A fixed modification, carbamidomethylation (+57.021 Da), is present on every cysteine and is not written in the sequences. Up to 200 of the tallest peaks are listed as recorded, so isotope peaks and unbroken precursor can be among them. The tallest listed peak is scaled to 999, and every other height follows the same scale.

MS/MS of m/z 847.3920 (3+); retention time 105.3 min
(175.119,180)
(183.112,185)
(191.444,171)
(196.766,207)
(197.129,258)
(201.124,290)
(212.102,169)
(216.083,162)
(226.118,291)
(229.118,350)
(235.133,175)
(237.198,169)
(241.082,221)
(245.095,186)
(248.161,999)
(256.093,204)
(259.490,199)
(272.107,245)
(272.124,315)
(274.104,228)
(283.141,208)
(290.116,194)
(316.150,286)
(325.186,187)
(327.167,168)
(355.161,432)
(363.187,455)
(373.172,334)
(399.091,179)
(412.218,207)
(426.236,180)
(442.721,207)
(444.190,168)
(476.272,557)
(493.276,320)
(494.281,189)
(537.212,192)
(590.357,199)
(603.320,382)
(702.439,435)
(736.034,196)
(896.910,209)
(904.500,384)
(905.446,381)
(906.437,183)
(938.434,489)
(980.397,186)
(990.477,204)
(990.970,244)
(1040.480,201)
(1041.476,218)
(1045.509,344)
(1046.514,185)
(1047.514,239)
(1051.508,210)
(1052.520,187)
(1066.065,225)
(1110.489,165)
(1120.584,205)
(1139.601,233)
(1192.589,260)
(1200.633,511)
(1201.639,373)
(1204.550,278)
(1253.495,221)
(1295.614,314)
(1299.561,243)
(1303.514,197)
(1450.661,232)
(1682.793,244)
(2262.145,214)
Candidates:
* VGDTVEEFHCNNSFSDLIIDTK, probability 90%
Modifications: only the fixed ones
Precursor mass error: +0.2 ppm
Matched intensity: 26%
Cleavages seen: 7 of 21
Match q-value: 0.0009
Organism: Dicentrarchus labrax
Observed mass: 2539.154 Da
Stretches of unproven order: V1-D3, V5-F14, S15-D16, T21-K22
Peak identities: y2 248.161; int GDT-H2O 256.093; b3 272.124; int GDT 274.104; int DTV 316.150; b4-H2O 355.161; y3 363.187; b4 373.172; y4 476.272; y6 702.439; y8 904.500; y10-H2O 1120.584

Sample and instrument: The sample was taken from Dicentrarchus labrax. Sample conditions: material: liver; time: 85 days of feeding. Peptides were generated by digestion with trypsin. Measurements were performed with Q Exactive as the instrument.